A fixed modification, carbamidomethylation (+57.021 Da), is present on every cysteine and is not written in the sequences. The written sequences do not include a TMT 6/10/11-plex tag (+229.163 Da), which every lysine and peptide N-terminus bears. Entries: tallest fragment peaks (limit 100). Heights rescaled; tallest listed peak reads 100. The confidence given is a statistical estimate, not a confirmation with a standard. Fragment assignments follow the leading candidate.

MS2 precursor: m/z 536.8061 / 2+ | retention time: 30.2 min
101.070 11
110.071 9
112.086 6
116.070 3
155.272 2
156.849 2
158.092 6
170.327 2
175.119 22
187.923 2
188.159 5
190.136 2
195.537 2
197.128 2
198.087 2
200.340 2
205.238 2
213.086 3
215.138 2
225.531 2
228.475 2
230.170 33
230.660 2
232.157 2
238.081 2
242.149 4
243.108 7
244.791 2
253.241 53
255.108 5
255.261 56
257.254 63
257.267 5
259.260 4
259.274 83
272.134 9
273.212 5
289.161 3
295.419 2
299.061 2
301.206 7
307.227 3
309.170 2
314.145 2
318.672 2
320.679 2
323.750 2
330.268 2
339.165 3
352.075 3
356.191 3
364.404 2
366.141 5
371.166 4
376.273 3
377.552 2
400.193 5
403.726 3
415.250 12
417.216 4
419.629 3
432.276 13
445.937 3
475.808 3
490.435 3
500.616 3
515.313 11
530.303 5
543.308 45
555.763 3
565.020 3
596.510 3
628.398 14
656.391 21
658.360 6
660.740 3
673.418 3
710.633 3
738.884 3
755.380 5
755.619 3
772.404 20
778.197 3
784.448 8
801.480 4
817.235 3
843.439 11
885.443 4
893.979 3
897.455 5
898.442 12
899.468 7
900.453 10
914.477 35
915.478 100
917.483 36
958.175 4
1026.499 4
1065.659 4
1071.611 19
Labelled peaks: 175.119 is y1 +R, 289.161 is y2 +N, 417.216 is y3 +Q, 530.303 is y4 +L, 658.360 is y5 +Q, 772.404 is y6 +N, 301.206 is b1 +A, 415.250 is b2 +N, 543.308 is b3 +Q, 656.391 is b4 +L, 784.448 is b5 +Q, 158.092 is y1-NH3, 272.134 is y2-NH3, 400.193 is y3-NH3, 755.380 is y6-NH3, 273.212 is a1, 515.313 is a3, 628.398 is a4, 356.191 is internal-NQL, 101.070 is imm Q, 112.086 is imm R-NH3, 230.170 is cleaved tag
Sequences that fit:
  ANQLQNR (confident, 99%)
Modified residues: only the fixed ones
Elemental formula: C41[13C]4H78N15[15N]O14
Calculated monoisotopic mass: 1071.5988 Da
Precursor mass error: -1.1 ppm
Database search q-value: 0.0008
Protein match: Wiskott-Aldrich syndrome protein family member (MGAL_10B027900, A0A8B6DZU2)
Location: 66-72
Organism: Mytilus galloprovincialis
Precursor neutral mass: 1071.598 Da
Order not fixed by the main ion series: none

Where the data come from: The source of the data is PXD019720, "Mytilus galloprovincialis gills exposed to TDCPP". The material is from Mytilus galloprovincialis. Experimental condition: run type: fraction series; material: gills; mixed conditions: control, solvent control (acetone) and TDCPP 10 µg/L at 7 and 28 days; extract: high pH reversed-phase peptide fraction; fraction: fraction 4. Cleavage enzyme: trypsin. Instrument used: LTQ Orbitrap Elite.